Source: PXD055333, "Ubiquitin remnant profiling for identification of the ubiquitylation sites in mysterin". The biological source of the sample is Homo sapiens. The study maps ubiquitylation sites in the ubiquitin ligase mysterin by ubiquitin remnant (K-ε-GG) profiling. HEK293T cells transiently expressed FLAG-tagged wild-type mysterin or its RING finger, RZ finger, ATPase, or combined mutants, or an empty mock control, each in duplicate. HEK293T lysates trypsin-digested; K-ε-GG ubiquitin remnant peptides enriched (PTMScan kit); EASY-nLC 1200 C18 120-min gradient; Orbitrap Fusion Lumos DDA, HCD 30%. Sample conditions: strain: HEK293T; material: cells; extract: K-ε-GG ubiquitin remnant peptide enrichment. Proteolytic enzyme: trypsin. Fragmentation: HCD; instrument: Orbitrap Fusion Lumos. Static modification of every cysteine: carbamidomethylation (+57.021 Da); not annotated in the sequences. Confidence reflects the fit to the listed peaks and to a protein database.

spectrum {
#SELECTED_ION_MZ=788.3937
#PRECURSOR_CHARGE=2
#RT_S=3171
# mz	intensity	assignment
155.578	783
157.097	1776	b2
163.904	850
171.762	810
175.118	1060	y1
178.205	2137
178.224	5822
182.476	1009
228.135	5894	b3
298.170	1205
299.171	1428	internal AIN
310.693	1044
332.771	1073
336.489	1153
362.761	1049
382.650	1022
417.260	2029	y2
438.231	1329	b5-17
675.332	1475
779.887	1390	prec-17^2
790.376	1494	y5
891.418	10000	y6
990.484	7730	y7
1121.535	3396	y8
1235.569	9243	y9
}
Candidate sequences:
* GVAINMVTEEDK[GG]R [almost certain, 99%]
Molecular formula: C64H110N20O24S
Error: +0.4 ppm
Explained intensity: 71%
Source protein: Eukaryotic initiation factor 4A-I (EIF4A1, P60842)
Stretches of unproven order: G1-V2, E9-D11